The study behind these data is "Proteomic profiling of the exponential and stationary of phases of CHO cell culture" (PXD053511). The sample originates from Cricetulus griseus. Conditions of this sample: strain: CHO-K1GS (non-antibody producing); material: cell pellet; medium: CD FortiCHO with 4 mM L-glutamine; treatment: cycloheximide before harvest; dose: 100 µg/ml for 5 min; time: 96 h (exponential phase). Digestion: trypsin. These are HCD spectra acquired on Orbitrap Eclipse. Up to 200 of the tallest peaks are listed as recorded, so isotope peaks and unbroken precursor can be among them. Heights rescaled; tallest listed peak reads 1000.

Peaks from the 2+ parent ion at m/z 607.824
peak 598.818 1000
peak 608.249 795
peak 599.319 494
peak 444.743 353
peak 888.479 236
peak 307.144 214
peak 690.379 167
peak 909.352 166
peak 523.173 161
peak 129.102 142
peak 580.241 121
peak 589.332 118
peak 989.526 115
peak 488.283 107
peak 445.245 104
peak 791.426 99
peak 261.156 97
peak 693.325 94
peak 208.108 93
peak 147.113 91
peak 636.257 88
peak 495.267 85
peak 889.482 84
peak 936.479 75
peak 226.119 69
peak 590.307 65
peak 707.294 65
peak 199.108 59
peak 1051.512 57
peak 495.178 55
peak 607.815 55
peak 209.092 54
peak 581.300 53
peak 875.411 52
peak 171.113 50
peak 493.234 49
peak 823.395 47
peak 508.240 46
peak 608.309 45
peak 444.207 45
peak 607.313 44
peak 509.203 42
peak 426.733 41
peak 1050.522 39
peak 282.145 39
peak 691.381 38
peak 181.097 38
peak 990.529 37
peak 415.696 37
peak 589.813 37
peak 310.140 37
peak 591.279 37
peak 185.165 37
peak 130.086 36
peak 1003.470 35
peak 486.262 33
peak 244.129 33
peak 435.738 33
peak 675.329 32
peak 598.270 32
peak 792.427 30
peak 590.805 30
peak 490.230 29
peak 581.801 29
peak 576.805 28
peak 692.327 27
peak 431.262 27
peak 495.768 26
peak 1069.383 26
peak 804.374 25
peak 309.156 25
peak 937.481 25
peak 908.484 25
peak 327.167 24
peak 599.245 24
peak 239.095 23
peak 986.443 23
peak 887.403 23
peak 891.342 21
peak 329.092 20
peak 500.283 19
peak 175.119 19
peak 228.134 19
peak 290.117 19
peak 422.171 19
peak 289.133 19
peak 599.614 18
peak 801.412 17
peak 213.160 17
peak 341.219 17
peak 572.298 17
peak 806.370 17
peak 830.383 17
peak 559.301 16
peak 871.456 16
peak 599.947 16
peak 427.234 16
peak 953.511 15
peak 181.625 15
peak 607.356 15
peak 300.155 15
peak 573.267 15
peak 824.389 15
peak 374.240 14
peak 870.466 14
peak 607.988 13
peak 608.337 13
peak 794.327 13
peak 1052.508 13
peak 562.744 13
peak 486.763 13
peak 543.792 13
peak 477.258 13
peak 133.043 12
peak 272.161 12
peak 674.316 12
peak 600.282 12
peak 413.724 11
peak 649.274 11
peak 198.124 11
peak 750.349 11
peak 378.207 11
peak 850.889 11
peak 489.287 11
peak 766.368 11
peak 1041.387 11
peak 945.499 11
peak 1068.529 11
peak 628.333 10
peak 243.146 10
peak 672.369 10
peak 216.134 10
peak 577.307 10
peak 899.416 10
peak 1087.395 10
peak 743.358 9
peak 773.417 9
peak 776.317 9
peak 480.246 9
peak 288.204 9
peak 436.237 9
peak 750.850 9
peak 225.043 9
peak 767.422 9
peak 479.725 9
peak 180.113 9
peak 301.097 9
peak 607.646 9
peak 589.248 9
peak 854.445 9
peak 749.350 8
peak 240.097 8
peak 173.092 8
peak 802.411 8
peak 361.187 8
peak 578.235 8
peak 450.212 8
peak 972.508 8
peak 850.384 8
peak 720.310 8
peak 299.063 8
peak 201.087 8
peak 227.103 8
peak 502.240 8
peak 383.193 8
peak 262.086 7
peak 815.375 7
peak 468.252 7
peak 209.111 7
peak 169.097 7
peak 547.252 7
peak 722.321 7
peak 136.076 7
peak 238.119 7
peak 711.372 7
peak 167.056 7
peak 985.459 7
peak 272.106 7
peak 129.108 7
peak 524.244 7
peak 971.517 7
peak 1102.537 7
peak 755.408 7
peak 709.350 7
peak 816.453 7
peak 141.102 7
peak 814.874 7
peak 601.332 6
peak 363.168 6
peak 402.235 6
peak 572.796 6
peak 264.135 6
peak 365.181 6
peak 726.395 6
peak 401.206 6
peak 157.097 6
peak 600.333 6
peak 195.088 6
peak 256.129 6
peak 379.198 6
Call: QPTPTTTGGLNK, secure, 99%
Molecular formula: C51H87N15O19 | Matched intensity: 54% | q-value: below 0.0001 | Neutral mass: 1213.633 Da | Order not fixed by the main ion series: none
Ions assigned: 147.113 y1, 261.156 y2, 374.240 y3, 431.262 y4, 488.283 y5, 589.332 y6, 690.379 y7, 791.426 y8, 888.479 y9, 444.743 y9^2, 989.526 y10, 495.267 y10^2, 543.792 y11^2, 226.119 b2, 327.167 b3, 1068.529 b11, 129.102 y1-18, 130.086 y1-17, 243.146 y2-18, 244.129 y2-17, 672.369 y7-18, 773.417 y8-18, 870.466 y9-18, 871.456 y9-17, 435.738 y9-18^2, 971.517 y10-18, 972.508 y10-17, 486.262 y10-18^2, 208.108 b2-18, 209.092 b2-17, 309.156 b3-18, 310.140 b3-17, 508.240 b5-17, 709.350 b7-18, 766.368 b8-18, 823.395 b9-18, 936.479 b10-18, 1050.522 b11-18, 1051.512 b11-17, 198.124 a2, 598.818 p-18^2, 171.113 internal GL, 181.097 internal PT-18, 199.108 internal PT, 228.134 internal LN, 282.145 internal TPT-18, 300.155 internal TPT, 401.206 internal TPTT, 209.111 b2-18 isotope, 436.237 y9-18^2 isotope, 445.245 y9^2 isotope, 486.763 y10-18^2 isotope, 489.287 y5 isotope, 495.768 y10^2 isotope, 599.319 p-18^2 isotope, 691.381 y7 isotope, 792.427 y8 isotope, 889.482 y9 isotope, 937.481 b10-18 isotope, 990.529 y10 isotope, 1052.508 b11-17 isotope
Likely also present: IVQAEGEAEAAK, charge 2, m/z 608.32; its peaks: 213.160 b2, 341.219 b3, 675.329 y7, 804.374 y8, 875.411 y9, 1003.470 y10, 1102.537 y11